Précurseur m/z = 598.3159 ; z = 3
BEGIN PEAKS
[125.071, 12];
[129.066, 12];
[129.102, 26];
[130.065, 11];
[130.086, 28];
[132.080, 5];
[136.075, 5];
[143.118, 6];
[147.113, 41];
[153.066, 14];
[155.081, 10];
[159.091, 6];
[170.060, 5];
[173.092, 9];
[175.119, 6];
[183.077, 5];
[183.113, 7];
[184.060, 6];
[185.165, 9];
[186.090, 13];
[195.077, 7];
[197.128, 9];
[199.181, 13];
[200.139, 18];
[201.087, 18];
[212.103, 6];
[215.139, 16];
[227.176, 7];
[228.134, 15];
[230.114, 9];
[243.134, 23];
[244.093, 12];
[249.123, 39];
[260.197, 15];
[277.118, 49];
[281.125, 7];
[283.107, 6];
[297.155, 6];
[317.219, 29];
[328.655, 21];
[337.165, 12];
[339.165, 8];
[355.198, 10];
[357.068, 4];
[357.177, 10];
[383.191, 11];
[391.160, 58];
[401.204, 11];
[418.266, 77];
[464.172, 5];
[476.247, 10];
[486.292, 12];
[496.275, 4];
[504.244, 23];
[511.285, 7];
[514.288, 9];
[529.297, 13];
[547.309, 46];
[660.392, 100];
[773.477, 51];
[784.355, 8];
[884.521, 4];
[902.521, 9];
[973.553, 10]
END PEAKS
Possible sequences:
* FENLSTQAEILETGIK (99%)
Modifications: none
Chemical formula: C79H129N19O28
Calculated mass: 1791.9254 Da
Precursor error: +0.2 ppm
Matched intensity: 75%
Backbone bonds with an ion: 12 of 15
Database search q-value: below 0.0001
Species: Priestia megaterium
Residues whose order the peaks leave open: F1-E2, S5-Q7
Fragment assignments:
BEGIN PEAKS
[125.071, 12] ?;
[129.066, 12] ?;
[129.102, 26] y1-H2O;
[130.065, 11] ?;
[130.086, 28] y1-NH3;
[132.080, 5] ?;
[136.075, 5] ?;
[143.118, 6] ?;
[147.113, 41] y1;
[153.066, 14] ?;
[155.081, 10] ?;
[159.091, 6] ?;
[170.060, 5] ?;
[173.092, 9] int(AE-CO);
[175.119, 6] ?;
[183.077, 5] int(AE-H2O);
[183.113, 7] ?;
[184.060, 6] ?;
[185.165, 9] ?;
[186.090, 13] ?;
[195.077, 7] ?;
[197.128, 9] ?;
[199.181, 13] int(IL-CO);
[200.139, 18] int(NL-CO);
[201.087, 18] int(AE);
[212.103, 6] int(TQ-H2O);
[215.139, 16] int(EI-CO);
[227.176, 7] int(IL);
[228.134, 15] int(NL);
[230.114, 9] int(TQ);
[243.134, 23] int(EI);
[244.093, 12] int(EN);
[249.123, 39] a2;
[260.197, 15] y2;
[277.118, 49] b2;
[281.125, 7] ?;
[283.107, 6] ?;
[297.155, 6] ?;
[317.219, 29] y3;
[328.655, 21] ?;
[337.165, 12] ?;
[339.165, 8] int(ENL-H2O);
[355.198, 10] ?;
[357.068, 4] ?;
[357.177, 10] int(ENL);
[383.191, 11] ?;
[391.160, 58] b3;
[401.204, 11] int(LETG);
[418.266, 77] y4;
[464.172, 5] ?;
[476.247, 10] a4;
[486.292, 12] ?;
[496.275, 4] ?;
[504.244, 23] b4;
[511.285, 7] ?;
[514.288, 9] ?;
[529.297, 13] y5-H2O;
[547.309, 46] y5;
[660.392, 100] y6;
[773.477, 51] y7;
[784.355, 8] ?;
[884.521, 4] ?;
[902.521, 9] y8;
[973.553, 10] y9
END PEAKS

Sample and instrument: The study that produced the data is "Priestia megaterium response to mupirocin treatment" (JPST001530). The material is from Priestia megaterium NBRC 15308 = ATCC 14581. Sample details: strain: NBRC 15308 (ATCC 14581). The peptides come from proteins digested with trypsin. Tandem mass spectra were obtained on Q Exactive.